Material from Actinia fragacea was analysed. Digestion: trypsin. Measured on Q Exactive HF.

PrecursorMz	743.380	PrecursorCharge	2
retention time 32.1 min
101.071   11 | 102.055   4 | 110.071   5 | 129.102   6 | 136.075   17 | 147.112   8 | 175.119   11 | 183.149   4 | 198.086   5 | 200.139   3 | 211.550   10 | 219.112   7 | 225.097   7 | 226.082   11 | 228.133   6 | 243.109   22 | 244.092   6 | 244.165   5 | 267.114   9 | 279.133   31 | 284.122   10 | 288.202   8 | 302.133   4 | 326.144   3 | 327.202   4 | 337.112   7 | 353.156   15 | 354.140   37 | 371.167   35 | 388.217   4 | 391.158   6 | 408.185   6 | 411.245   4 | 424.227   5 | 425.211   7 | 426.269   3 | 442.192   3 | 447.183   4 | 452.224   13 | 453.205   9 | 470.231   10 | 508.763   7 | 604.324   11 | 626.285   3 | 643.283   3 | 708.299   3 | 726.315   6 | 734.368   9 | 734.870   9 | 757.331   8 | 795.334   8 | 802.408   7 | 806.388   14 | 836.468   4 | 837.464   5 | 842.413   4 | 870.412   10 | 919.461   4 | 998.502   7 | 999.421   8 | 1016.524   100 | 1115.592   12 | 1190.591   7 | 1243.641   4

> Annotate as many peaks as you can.
y9: 1016.52
b3-NH3: 354.14
b3: 371.17
b2: 243.11
b3-H2O: 353.16
y7: 806.39
b4-H2O: 452.22
y10: 1115.59
b2-NH3: 226.08
a1: 101.07
y5: 604.32
b4: 470.23
b4-NH3: 453.21
precursor-NH3^2+: 734.87
precursor-H2O^2+: 734.37
y1: 147.11
y9^2+: 508.76
y9-H2O: 998.50
b2-H2O: 225.10
internal EN: 244.09
internal QV: 228.13
y1-H2O: 129.10
y11: 1243.64
imm(E): 102.06
y8: 919.46
internal QV-CO: 200.14

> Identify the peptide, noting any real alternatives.
QNQVPISDTENIK (0.99)

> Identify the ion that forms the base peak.
The annotation at m/z 1016.524 is y9, which stands for the last 9 residues (PISDTENIK), charge 1+.

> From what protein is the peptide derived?
protein-histidine N-methyltransferase (LOC116306806, A0A6P8IZ25, Actinia tenebrosa), residues 198 to 210.

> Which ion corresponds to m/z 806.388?
m/z 806.388 is due to y7, that is, the last 7 residues (SDTENIK), charge 1+.

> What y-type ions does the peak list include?
y1, y5, y7, y8, y9, y10 and y11.